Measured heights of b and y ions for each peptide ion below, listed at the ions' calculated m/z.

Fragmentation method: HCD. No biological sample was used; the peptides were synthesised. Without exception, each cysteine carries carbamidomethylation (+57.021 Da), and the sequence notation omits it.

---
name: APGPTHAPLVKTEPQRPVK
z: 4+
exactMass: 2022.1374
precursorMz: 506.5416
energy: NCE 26
productMz: [954.537,842.452,800.470,731.941,724.446,696.422,651.374,650.356,647.896,632.315,626.351,619.023,600.016,591.354,567.665,561.278,541.819,533.982,488.296,477.772,471.264,464.617,433.907,421.730,365.188,362.727,316.661,281.143,226.119,169.097,147.113]
h: [2,3,3,7,9,49,48,2,4,7,7,100,12,9,3,10,5,7,9,7,2,35,2,3,1,13,10,13,4,12,6]
assignment: ["y8","b9","y14++","y13++","y6","y12++","y18+++","b13++","y11++","b7","b18+++","y17+++","y16+++","y10++","y15+++","b6","y9++","y14+++","y13+++","y8++","b10++","y12+++","b13+++","b9++","b8++","y6++","b7++","b6++","b3","b2","y1"]

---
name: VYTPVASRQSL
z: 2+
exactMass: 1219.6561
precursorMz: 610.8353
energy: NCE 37
productMz: [1121.595,958.532,857.484,760.431,661.363,590.326,503.294,479.769,429.246,364.187,347.193,263.139,219.134,132.102]
h: [4,24,100,36,64,15,3,1,18,6,1,35,2,1]
assignment: ["y10","y9","y8","y7","y6","y5","y4","y9++","y8++","b3","y3","b2","y2","y1"]

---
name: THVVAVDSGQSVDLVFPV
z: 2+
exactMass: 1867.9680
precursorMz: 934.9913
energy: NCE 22
productMz: [1654.844,1507.775,1408.707,1295.623,1180.596,1081.527,994.495,876.452,866.437,827.925,809.415,754.391,722.383,704.857,689.387,648.315,607.356,590.801,574.360,541.267,508.288,461.276,437.251,362.207,338.182,239.114,215.139]
h: [52,40,9,6,4,1,4,2,1,12,2,24,3,31,1,14,5,1,1,1,3,1,2,52,2,1,100]
assignment: ["b16","b15","b14","b13","b12","b11","b10","b17++","b9","b16++","b8","b15++","b7","b14++","y6","b13++","b6","b12++","y5","b11++","b5","y4","b4","y3","b3","b2","y2"]